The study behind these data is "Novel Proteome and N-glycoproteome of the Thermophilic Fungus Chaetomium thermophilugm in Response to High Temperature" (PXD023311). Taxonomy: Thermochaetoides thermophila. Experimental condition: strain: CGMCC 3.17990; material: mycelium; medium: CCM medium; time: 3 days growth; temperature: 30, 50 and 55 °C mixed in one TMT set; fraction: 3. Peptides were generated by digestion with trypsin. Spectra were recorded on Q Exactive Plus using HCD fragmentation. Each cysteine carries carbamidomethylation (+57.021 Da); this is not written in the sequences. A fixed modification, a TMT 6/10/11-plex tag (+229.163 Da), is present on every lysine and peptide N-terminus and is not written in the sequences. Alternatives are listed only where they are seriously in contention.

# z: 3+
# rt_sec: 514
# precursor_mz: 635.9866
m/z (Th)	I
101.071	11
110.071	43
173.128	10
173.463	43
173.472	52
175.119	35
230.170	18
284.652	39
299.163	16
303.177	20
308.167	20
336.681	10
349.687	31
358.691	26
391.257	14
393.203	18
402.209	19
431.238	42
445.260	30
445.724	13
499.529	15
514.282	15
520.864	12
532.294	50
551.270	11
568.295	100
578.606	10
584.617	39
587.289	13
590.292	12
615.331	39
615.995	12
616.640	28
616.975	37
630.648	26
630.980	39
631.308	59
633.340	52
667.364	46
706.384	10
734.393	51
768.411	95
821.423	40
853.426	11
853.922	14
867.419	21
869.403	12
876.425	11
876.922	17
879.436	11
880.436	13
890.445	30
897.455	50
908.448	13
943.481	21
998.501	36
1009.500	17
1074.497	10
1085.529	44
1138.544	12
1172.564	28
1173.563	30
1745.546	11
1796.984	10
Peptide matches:
1. SGASTTSSTETVHQQR, 0.99
Elemental formula: C73[13C]4H129N24[15N]O31
Monoisotopic mass: 1904.9391 Da
Mass error: -0.6 ppm
Matched intensity: 59%
Cleavages seen: 13 of 15
Protein match: Uncharacterized protein (CTHT_0024910, G0S5N6)
Residues the ladder does not order: S1-A3
Matched peaks:
y4	568.295
y6	768.411
b5	633.340
b6	734.393
b4	532.294
y7	897.455
y5	667.364
y9	1085.529
imm. H	110.071
y3	431.238
b7	821.423
y4²⁺	284.652
b5-H2O	615.331
y8	998.501
y1	175.119
y10+i	1173.563
b8-H2O	890.445
b3	445.260
y10	1172.564
y2	303.177
intact tag	230.170
b9	1009.500
b4-H2O	514.282
y7-NH3	880.436
b8	908.448
b10	1138.544
y7-H2O	879.436
y4-NH3	551.270
imm. Q	101.071